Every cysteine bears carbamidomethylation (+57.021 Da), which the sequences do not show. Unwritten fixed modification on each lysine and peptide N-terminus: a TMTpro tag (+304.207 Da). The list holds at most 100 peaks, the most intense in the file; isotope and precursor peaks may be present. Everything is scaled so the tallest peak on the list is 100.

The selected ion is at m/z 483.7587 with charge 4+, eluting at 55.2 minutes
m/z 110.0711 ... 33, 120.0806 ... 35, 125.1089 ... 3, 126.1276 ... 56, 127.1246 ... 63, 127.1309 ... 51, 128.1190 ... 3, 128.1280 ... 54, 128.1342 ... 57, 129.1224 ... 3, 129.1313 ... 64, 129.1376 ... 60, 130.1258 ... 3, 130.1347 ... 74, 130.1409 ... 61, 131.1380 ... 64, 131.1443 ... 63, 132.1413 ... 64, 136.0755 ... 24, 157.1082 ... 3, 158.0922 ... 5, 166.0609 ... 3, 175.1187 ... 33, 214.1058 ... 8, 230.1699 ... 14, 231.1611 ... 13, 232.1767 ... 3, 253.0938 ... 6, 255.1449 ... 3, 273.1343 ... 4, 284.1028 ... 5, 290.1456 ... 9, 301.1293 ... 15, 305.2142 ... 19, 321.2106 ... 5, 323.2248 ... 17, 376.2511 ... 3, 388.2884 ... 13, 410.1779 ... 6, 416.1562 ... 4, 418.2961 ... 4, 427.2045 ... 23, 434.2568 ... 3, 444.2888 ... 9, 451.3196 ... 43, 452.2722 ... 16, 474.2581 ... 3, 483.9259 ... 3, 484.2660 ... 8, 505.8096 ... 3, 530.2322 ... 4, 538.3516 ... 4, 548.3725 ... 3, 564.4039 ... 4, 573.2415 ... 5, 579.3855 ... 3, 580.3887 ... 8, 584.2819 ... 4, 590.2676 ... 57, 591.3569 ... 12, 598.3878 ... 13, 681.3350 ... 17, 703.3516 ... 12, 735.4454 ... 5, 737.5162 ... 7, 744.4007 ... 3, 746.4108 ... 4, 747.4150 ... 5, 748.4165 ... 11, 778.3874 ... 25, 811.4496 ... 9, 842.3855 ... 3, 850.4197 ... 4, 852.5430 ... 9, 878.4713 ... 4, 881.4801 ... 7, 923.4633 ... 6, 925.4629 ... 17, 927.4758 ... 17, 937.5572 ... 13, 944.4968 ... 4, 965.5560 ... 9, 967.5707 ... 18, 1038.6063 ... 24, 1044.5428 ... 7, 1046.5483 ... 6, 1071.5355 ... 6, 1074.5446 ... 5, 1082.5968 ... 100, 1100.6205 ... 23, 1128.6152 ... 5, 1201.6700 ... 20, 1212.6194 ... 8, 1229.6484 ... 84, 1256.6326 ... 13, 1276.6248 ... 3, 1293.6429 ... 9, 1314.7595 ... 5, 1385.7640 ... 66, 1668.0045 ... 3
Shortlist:
1. KDN(+0.98)DFIYHDR (0.99)
Mass error: +1.2 ppm
Explained intensity: 63%
Bond coverage: 9 of 9
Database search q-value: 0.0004
Source protein: Programmed cell death 6-interacting protein (Pdcd6ip, Q9WU78)
Order taken from the database: none
Fragment ions: imm H = 110.0711, imm F = 120.0806, tag reporter = 126.1276, tag reporter = 127.1246, tag reporter = 127.1309, tag reporter = 128.1280, tag reporter = 128.1342, tag reporter = 129.1313, tag reporter = 129.1376, tag reporter = 130.1347, tag reporter = 130.1409, tag reporter = 131.1380, tag reporter = 131.1443, tag reporter = 132.1413, imm Y = 136.0755, y1-H2O = 157.1082, y1-NH3 = 158.0922, y1 = 175.1187, y3 2+ = 214.1058, HD internal = 253.0938, YH-CO internal = 273.1343, y2 = 290.1456, YH internal = 301.1293, whole tag = 305.2142, y3-NH3 = 410.1779, YHD internal = 416.1562, y3 = 427.2045, y4-NH3 = 573.2415, y4 = 590.2676, y5 = 703.3516, b1 = 737.5162, b7-H2O 2+ = 744.4007, y6 = 850.4197, b2 = 852.5430, b3 = 967.5707, b4 = 1082.5968

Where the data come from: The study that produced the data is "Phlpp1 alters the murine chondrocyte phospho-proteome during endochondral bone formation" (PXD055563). Biological source: Mus musculus. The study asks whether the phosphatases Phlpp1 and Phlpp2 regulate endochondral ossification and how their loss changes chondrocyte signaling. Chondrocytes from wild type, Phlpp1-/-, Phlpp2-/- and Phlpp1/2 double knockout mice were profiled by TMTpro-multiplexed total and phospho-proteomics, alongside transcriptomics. Experimental condition: material: chondrocytes; extract: total protein (unenriched); fraction: 09. Proteolysis was carried out with trypsin. The instrument was Orbitrap Fusion Lumos.